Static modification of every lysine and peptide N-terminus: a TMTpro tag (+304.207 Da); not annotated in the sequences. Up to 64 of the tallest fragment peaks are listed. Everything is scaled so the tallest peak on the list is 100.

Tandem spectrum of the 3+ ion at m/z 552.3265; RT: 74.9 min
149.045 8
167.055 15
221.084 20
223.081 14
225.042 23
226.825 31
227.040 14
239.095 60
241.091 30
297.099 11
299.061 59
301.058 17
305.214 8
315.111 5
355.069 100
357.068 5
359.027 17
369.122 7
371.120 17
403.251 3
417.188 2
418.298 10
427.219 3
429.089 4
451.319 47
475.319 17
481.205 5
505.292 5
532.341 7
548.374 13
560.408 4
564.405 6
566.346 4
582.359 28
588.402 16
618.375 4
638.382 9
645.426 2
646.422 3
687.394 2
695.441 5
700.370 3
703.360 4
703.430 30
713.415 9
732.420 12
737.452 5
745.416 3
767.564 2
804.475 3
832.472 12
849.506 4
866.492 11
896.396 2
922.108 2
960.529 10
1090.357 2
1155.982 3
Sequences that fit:
1. LGLDEQLMK (0.99)
Modified residues: only the fixed ones
Precursor error: -2.7 ppm
Share of listed intensity explained: 24%
Backbone bonds with an ion: 8 of 8
Protein: EcxA zinc-binding domain-containing protein (Bd1841, Q6MM07)
Location: 641-649
Observed mass: 1653.958 Da
Order taken from the database: none
Interpreted peaks: intact tag = 305.21, b1+ = 418.30, y1+ = 451.32, b2+ = 475.32, a3+ = 560.41, y2+ = 582.36, b3+ = 588.40, y3+ = 695.44, b4+ = 703.43, a5+ = 804.48, b5+ = 832.47, b6+ = 960.53

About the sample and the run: The material is from Bdellovibrio bacteriovorus HD100. Sample details: strain: HD100 and K-12 MG1655; material: cell pellet; genotype: wild type; medium: Ca/HEPES buffer. Digestion protease: trypsin. Mass spectrometer: Orbitrap Fusion Lumos.